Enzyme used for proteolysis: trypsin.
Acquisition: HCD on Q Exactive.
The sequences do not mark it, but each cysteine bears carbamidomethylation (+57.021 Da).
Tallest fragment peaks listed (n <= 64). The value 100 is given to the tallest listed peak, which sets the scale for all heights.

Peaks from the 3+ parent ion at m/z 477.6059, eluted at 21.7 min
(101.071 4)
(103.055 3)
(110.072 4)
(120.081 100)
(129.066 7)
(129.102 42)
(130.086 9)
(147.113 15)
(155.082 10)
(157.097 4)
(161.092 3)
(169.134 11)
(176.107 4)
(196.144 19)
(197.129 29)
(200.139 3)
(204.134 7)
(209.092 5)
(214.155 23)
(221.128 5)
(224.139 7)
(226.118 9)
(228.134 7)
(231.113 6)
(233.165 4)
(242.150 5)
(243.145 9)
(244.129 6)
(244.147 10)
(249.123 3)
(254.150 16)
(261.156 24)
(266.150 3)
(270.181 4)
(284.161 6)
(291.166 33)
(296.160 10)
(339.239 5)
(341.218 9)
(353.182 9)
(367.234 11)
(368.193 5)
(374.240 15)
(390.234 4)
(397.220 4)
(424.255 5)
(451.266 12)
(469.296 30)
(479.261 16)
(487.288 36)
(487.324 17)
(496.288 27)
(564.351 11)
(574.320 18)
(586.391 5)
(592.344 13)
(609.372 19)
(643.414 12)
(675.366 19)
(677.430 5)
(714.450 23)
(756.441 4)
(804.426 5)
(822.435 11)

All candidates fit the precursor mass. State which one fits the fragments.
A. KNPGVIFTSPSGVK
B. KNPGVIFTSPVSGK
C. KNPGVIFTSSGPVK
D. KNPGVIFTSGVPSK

B: KNPGVIFTSPVSGK. How many b and y ions match? 12 for A, 14 for B, 11 for C and 11 for D.

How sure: 99%
Labelled peaks:
* 147.11 = y1
* 204.13 = y2
* 291.17 = y3
* 390.23 = y4
* 487.29 = y5
* 244.15 = y5++
* 574.32 = y6
* 675.37 = y7
* 822.44 = y8
* 243.15 = b2
* 397.22 = b4
* 496.29 = b5
* 609.37 = b6
* 756.44 = b7
* 129.10 = y1-H2O
* 130.09 = y1-NH3
* 804.43 = y8-H2O
* 226.12 = b2-NH3
* 479.26 = b5-NH3
* 592.34 = b6-NH3
* 155.08 = int. PG
* 157.10 = int. GV
* 169.13 = int. PV-CO
* 197.13 = int. PV
* 221.13 = int. FT-CO
* 231.11 = int. FT-H2O
* 244.13 = int. VSG
* 249.12 = int. FT
* 254.15 = int. PGV
* 266.15 = int. SPV-H2O
* 270.18 = int. GVI
* 284.16 = int. SPV
* 367.23 = int. PGVI
* 368.19 = int. NPGV
* 120.08 = immonium F